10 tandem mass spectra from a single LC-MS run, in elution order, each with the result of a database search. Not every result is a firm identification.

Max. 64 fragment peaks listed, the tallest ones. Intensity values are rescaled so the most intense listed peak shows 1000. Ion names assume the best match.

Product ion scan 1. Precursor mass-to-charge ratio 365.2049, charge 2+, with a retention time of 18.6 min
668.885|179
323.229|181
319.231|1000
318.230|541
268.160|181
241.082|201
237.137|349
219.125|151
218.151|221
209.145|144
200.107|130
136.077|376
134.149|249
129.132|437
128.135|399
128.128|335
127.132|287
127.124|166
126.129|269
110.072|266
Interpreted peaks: -
Top hit: no peptide assigned
Precursor neutral mass: 728.395 Da

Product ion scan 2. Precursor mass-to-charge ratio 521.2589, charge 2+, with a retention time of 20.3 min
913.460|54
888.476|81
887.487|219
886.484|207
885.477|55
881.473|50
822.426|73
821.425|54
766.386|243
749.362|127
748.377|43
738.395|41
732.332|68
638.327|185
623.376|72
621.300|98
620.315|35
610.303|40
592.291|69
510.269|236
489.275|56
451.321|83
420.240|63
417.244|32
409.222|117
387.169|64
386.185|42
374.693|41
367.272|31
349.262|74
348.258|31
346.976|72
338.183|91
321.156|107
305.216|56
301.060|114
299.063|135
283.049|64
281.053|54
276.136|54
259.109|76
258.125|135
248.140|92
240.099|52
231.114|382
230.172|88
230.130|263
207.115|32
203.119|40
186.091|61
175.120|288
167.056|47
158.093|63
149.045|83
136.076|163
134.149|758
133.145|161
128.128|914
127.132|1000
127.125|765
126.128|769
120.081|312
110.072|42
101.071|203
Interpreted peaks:
101.071  a1
120.081  Imm-F
136.076  Imm-Y
158.093  y1-NH3
175.120  y1
248.140  a2
258.125  b2-H2O
259.109  b2-NH3
276.136  b2
321.156  y2-NH3
338.183  y2
374.693  y6-H2O^2
386.185  b3-H2O
387.169  b3-NH3
409.222  y3
510.269  y4
620.315  y5-H2O
621.300  y5-NH3
638.327  y5
748.377  y6-H2O
749.362  y6-NH3
766.386  y6
913.460  y7
Top hit: QFQQTAYR
Reliability: highly likely
Close rivals: none close
PTMs: none
Theoretical neutral mass: 1040.5039 Da
Precursor mass error: -0.7 ppm
Protein: Ras-specific guanine nucleotide-releasing factor 2 (Rasgrf2, P70392)
Precursor neutral mass: 1040.503 Da

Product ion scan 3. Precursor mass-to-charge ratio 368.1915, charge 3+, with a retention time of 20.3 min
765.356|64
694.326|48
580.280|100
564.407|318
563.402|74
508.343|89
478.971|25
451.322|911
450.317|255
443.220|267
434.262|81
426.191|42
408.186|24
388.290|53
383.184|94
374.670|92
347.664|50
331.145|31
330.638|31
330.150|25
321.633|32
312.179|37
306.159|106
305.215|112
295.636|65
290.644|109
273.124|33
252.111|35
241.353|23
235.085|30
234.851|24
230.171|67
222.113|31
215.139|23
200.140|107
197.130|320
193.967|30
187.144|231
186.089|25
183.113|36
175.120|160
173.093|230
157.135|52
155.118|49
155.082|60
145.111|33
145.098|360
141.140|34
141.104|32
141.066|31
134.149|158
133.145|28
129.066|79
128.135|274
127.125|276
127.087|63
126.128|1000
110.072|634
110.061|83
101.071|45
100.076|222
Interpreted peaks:
101.071  Imm-Q
110.072  Imm-H
175.120  y1
197.130  a2
222.113  y3^2
290.644  y4^2
306.159  y2
347.664  y5^2
374.670  y6-NH3^2
383.184  y6^2
426.191  y3-NH3
443.220  y3
580.280  y4
694.326  y5
765.356  y6
Top hit: (pyro)-QIIANHHMR
Reliability: more likely than not
Close rivals: none close
Precursor neutral mass: 1101.553 Da

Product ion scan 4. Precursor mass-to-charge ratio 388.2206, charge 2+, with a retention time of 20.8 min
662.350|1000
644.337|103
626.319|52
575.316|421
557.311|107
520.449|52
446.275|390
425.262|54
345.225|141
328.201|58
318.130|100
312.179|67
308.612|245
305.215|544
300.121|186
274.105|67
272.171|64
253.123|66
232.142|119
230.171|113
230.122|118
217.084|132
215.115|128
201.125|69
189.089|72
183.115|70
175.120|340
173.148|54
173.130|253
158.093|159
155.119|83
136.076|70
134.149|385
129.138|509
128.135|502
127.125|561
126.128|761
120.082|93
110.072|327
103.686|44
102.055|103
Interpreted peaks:
102.055  Imm-E
158.093  y1-NH3
173.130  a2
175.120  y1
183.115  b2-H2O
201.125  b2
215.115  y2-NH3
232.142  y2
300.121  internal SET-H2O
318.130  internal SET
328.201  y3-NH3
345.225  y3
446.275  y4
557.311  y5-H2O
575.316  y5
644.337  y6-H2O
662.350  y6
Top hit: LSETLGR
Reliability: highly likely
Close rivals: none close
PTMs: none
Theoretical neutral mass: 774.4236 Da
Precursor mass error: +4.0 ppm
Protein: LIM and senescent cell antigen-like-containing domain protein 1 (Lims1, Q99JW4)
Precursor neutral mass: 774.427 Da

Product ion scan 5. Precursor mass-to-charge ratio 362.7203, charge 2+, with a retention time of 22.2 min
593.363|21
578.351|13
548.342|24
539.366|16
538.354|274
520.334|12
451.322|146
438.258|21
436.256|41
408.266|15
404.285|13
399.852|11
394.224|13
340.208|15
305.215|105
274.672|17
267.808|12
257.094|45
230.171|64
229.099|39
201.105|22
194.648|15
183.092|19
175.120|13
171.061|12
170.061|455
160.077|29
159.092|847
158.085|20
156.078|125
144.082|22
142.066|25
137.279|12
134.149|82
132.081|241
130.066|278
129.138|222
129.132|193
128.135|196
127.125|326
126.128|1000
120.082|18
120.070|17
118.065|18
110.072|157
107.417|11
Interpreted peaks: -
Top hit: not identified
Precursor neutral mass: 723.426 Da

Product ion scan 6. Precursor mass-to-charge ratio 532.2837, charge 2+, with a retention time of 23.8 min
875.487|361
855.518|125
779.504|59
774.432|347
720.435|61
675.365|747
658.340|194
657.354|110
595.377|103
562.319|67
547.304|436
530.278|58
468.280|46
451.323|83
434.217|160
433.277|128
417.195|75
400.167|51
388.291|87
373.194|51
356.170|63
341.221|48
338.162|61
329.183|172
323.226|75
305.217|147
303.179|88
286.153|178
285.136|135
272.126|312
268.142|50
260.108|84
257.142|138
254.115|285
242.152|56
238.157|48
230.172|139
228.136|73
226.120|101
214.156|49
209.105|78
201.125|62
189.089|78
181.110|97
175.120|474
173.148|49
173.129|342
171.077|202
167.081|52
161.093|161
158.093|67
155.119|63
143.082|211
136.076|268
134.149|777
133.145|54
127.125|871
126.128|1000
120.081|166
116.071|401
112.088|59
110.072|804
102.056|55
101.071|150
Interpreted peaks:
101.071  Imm-Q
112.088  Imm-R-NH3
158.093  y1-NH3
161.093  a2
171.077  b2-H2O
175.120  y1
189.089  b2
272.126  b3-H2O
286.153  y2-NH3
303.179  y2
329.183  internal TVQ
341.221  internal VQL
373.194  internal QLM
417.195  y3-NH3
434.217  y3
530.278  y4-NH3
547.304  y4
658.340  y5-NH3
675.365  y5
774.432  y6
875.487  y7
Top hit: STTVQLMQR
Reliability: almost certain
Close rivals: none close
PTMs: none
Theoretical neutral mass: 1062.5492 Da
Precursor mass error: +3.4 ppm
Precursor neutral mass: 1062.553 Da

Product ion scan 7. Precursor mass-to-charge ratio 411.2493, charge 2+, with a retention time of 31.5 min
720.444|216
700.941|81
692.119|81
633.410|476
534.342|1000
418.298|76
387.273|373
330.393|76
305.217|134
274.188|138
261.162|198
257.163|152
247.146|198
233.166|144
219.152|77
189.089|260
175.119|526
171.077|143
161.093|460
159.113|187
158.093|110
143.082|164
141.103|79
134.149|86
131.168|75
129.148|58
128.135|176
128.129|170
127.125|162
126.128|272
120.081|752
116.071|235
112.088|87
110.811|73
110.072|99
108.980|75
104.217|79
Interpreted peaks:
112.088  Imm-R-NH3
120.081  Imm-F
158.093  y1-NH3
161.093  a2
171.077  b2-H2O
175.119  y1
189.089  b2
219.152  internal VF-CO
233.166  internal FL-CO
247.146  internal VF
257.163  y2-NH3
261.162  internal FL
274.188  y2
387.273  y3
534.342  y4
633.410  y5
720.444  y6
Top hit: TSVFLVR
Reliability: highly likely
Close rivals: none close
PTMs: none
Theoretical neutral mass: 820.4807 Da
Precursor mass error: +4.1 ppm
Protein: Gem-associated protein 5 (Gemin5, Q8BX17)
Precursor neutral mass: 820.484 Da

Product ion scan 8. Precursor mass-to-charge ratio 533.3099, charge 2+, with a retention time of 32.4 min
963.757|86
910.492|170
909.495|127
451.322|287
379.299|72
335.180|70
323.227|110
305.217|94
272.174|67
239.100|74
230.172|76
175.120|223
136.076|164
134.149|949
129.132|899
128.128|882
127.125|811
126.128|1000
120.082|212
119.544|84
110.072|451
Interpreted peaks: -
Top hit: none found
Precursor neutral mass: 1064.605 Da

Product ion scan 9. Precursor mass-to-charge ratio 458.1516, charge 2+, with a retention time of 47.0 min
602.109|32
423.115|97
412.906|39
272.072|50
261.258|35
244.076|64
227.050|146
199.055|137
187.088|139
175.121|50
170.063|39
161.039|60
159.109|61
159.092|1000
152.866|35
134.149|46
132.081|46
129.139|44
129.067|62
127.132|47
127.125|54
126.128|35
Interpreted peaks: -
Top hit: no reliable match
Precursor neutral mass: 914.289 Da

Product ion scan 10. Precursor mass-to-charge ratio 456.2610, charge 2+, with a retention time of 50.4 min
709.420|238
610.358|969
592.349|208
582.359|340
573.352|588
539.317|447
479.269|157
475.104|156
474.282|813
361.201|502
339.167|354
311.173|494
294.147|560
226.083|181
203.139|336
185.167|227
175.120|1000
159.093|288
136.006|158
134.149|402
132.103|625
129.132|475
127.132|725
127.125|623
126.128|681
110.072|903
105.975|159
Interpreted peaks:
159.093  Imm-W
175.120  y1
226.083  b2
311.173  a3
339.167  b3
361.201  y2
474.282  y3
573.352  y4
Top hit: (pyro)-QNIVLWR
Reliability: highly likely
Close rivals: none close
PTMs: cyclisation to pyroglutamate on the N-terminus
Theoretical neutral mass: 910.5025 Da
Precursor mass error: +5.4 ppm
Protein: Vacuole membrane protein 1 (Vmp1, Q99KU0)
Precursor neutral mass: 910.507 Da

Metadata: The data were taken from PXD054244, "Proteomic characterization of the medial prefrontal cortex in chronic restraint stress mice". Source organism: Mus musculus. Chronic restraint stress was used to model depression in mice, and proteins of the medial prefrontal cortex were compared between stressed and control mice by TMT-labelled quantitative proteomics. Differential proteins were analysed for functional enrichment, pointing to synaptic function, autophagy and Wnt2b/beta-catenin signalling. The digesting enzyme was trypsin. Instrument | Orbitrap Fusion Lumos.